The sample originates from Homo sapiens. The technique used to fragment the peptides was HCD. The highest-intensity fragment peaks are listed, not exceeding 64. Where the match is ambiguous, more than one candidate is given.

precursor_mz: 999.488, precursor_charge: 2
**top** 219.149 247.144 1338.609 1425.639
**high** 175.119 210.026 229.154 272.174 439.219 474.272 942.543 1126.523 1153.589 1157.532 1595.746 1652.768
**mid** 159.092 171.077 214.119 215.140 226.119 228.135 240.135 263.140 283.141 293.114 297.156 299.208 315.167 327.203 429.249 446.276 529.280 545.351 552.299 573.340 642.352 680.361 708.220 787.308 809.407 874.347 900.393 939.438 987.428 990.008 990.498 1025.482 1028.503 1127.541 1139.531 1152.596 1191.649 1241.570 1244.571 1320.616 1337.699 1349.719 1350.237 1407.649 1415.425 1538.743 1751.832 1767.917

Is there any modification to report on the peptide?
No, there is none to report.

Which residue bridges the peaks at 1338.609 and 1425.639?
The residue mass of serine (S) is 87.032, which matches the gap of 87.030.

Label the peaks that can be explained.
y3 (439.22), y4 (552.30), y5 (680.36), y6 (809.41), y8 (1025.48), y9 (1126.52), y10 (1241.57), y11 (1338.61), y12 (1425.64), y14 (1595.75), y15 (1652.77), y16 (1751.83), b2 (247.14), b6 (573.34), y2-H2O (293.11), a2 (219.15), internal VGG (214.12), internal GGL (228.14), internal GGLS (315.17), internal VGGL (327.20)

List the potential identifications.
VFVGGLSPDTSEEQIKEY
Certainty: 99%

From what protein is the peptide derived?
Heterogeneous nuclear ribonucleoprotein D-like (HNRNPDL, O14979), residues 235 to 252.

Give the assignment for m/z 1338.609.
That's y11 at m/z 1338.609, in other words the last 11 residues (PDTSEEQIKEY), charge 1+.

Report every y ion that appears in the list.
y3, y4, y5, y6, y8, y9, y10, y11, y12, y14, y15 and y16.

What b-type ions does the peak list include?
b2 and b6.